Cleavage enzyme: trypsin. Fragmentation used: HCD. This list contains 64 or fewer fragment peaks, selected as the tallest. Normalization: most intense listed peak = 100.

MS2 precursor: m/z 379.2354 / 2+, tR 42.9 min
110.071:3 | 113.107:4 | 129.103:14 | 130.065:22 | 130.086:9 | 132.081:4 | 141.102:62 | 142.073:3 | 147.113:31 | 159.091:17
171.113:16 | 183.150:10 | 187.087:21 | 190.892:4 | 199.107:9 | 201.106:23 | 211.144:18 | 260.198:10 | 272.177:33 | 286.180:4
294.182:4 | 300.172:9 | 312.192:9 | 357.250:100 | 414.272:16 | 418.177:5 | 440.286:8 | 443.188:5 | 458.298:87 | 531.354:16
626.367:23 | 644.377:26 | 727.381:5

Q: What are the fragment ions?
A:
147.11,y1
260.20,y2
357.25,y3
458.30,y4
644.38,y5
300.17,b2
129.10,y1-H2O
130.09,y1-NH3
440.29,y4-H2O
626.37,y5-H2O
272.18,a2
171.11,internal-TP-CO
183.15,internal-PI-CO
199.11,internal-TP
211.14,internal-PI
294.18,internal-TPI-H2O
312.19,internal-TPI
159.09,immonium W

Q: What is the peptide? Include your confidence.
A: LWTPIK [very high]

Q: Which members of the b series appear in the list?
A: b2.